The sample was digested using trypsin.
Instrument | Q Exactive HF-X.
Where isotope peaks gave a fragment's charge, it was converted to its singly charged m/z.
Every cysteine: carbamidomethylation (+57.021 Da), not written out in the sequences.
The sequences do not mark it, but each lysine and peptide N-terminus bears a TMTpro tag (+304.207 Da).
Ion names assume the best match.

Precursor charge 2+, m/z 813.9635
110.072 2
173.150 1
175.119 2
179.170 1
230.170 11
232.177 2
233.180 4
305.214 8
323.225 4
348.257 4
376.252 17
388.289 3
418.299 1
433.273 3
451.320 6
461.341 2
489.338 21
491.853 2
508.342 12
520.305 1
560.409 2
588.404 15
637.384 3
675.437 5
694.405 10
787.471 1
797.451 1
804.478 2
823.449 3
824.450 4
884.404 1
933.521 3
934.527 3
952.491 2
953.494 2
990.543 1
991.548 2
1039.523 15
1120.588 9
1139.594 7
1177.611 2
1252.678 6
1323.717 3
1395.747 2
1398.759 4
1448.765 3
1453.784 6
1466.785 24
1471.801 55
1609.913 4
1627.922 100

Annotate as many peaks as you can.
y1 = 451.320, y2 = 508.342, y3 = 637.384, y4 = 694.405, y5 = 823.449, y6 = 952.491, y7 = 1039.523, b1 = 376.252, b2 = 489.338, b3 = 588.404, b4 = 675.437, b5 = 804.478, b6 = 933.521, b7 = 990.543, y8-18 = 1120.588, a1 = 348.257, a2 = 461.341, a3 = 560.409, cleaved tag = 305.214

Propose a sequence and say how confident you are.
1) ALVSEEGEGK: 99%